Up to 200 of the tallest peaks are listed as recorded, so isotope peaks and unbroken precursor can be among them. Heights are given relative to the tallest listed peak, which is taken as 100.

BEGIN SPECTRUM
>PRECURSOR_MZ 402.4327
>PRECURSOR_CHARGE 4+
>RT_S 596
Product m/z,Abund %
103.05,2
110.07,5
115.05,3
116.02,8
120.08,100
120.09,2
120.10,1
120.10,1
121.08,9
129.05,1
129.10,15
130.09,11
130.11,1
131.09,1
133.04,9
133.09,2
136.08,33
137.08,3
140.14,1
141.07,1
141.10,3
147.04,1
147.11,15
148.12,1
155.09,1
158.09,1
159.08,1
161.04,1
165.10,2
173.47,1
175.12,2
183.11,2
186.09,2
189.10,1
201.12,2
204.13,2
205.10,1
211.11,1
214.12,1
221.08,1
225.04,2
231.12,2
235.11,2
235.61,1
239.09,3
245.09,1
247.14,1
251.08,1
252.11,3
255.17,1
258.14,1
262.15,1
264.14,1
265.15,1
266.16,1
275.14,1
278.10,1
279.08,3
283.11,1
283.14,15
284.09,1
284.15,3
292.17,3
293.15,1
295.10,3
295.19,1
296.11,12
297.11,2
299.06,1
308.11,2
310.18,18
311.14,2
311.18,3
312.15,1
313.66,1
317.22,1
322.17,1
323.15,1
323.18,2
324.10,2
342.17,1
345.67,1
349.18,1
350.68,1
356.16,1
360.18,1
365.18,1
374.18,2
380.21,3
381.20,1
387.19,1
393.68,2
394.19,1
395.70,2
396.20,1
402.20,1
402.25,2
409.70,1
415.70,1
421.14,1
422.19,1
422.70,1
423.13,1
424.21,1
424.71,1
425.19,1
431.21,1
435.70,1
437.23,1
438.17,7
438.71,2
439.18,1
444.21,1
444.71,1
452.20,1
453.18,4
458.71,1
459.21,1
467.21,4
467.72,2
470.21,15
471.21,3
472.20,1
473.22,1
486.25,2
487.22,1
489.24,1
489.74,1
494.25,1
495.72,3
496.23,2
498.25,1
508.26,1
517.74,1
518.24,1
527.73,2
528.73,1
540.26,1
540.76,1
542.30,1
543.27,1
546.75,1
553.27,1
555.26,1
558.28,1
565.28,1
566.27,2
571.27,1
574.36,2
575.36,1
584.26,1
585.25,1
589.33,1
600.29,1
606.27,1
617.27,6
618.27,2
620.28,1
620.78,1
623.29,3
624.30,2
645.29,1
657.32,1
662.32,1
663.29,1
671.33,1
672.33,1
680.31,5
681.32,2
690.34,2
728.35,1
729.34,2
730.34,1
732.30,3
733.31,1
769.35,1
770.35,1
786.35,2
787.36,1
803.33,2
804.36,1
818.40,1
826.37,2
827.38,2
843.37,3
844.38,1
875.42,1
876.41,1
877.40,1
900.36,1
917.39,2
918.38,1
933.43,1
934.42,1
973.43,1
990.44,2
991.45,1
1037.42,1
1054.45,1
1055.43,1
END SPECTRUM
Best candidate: FYK[GG]HNADFC[Carbamidomethyl]YK (prob. 0.99)
PTMs: a diglycine remnant of ubiquitin on K3 and carbamidomethylation on C9; Molecular formula: C74H99N19O20S; Precursor mass error: -1.1 ppm; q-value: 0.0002; Organism: Mus musculus
Marked peaks: 147.11 y1, 310.18 y2, 470.21 y3, 617.27 y4, 732.30 y5, 803.33 y6, 917.39 y7, 1054.45 y8, 527.73 y8 2+, 487.22 y10 3+, 311.14 b2, 553.27 b3, 690.34 b4, 345.67 b4 2+, 875.42 b6, 990.44 b7, 495.72 b7 2+, 129.10 y1-H2O, 130.09 y1-NH3, 292.17 y2-H2O, 293.15 y2-NH3, 452.20 y3-H2O, 453.18 y3-NH3, 900.36 y7-NH3, 1037.42 y8-NH3, 393.68 b5-H2O 2+, 283.14 a2, 158.09 internal NA-CO, 186.09 internal NA, 252.11 internal HN, 296.11 internal C[Carbamidomethyl]Y-CO, 308.11 internal FC[Carbamidomethyl], 323.15 internal HNA, 324.10 internal C[Carbamidomethyl]Y, 380.21 internal K[GG]H, 423.13 internal DFC[Carbamidomethyl], 438.17 internal HNAD, 494.25 internal K[GG]HN, 543.27 internal YK[GG]H, 565.28 internal K[GG]HNA, 110.07 H immonium, 120.08 F immonium, 133.04 C(cam) immonium, 136.08 Y immonium, 130.11 y1-H2O M+1, 131.09 y1-NH3 M+1, 137.08 Y immonium M+1, 148.12 y1 M+1, 284.15 a2 M+1, 297.11 internal C[Carbamidomethyl]Y-CO M+1, 311.18 y2 M+1, 471.21 y3 M+1, 496.23 b7 2+ M+1, 618.27 y4 M+1, 733.31 y5 M+1, 991.45 b7 M+1

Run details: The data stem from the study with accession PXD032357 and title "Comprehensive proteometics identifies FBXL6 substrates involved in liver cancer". Source organism: Mus musculus. The digestion used trypsin. Spectra were recorded on Orbitrap Fusion using HCD fragmentation.